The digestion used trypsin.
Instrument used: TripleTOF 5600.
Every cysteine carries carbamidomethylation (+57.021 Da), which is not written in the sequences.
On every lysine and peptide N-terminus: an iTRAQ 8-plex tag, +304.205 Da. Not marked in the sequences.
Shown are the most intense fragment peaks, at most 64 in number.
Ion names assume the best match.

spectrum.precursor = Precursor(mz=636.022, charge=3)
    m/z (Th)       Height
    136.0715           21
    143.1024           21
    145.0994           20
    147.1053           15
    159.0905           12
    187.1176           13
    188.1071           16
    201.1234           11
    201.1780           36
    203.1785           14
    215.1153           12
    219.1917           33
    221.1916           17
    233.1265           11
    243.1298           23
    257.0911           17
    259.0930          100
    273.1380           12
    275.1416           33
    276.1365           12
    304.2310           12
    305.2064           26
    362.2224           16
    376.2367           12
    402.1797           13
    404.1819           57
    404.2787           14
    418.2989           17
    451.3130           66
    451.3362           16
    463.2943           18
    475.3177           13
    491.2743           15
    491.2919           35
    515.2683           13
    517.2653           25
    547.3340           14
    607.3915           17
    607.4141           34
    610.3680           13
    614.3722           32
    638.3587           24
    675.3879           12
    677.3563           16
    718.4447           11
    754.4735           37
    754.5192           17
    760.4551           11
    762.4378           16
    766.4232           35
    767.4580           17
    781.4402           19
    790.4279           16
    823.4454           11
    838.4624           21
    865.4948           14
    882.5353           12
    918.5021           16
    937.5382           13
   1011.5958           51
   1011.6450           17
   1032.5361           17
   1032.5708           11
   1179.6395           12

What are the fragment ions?
451.3130  y1
614.3722  y2
491.2919  b1
677.3563  b3
790.4279  b4
918.5021  b5
1032.5361  b6
463.2943  a1
762.4378  a4
159.0905  immonium W

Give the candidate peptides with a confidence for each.
#1 WEGLQNFLYK, 0.99

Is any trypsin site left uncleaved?
The peptide contains none.

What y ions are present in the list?
y1 and y2.